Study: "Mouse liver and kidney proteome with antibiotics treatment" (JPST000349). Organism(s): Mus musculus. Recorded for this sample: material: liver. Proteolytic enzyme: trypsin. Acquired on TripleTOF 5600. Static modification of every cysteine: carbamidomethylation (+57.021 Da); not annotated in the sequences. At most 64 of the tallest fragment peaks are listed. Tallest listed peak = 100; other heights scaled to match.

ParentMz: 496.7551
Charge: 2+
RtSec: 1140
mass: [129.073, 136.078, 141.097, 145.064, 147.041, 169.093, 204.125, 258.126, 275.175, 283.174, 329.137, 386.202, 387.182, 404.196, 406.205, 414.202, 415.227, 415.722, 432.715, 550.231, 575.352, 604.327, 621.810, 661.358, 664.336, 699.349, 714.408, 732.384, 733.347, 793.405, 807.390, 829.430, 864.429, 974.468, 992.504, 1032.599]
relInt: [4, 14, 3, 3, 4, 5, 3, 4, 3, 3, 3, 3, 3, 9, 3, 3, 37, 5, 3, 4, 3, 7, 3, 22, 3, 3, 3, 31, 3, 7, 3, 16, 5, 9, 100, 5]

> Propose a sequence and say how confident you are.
{"YPAGSLQEK": "98%"}

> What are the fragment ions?
prec (992.504), y8(2+) (415.227), y7 (732.384), y6 (661.358), y8 (829.430), Imm-Y (136.078), y5 (604.327), b7-H2O (699.349), y3-H2O (386.202), y3-NH3 (387.182)

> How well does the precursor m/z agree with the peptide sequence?
The theoretical m/z is 496.7560, which gives an error of -1.8 ppm.

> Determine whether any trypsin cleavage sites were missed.
The peptide contains none.

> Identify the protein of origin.
Protein 4.2 (Epb42, P49222), residues 437 to 445.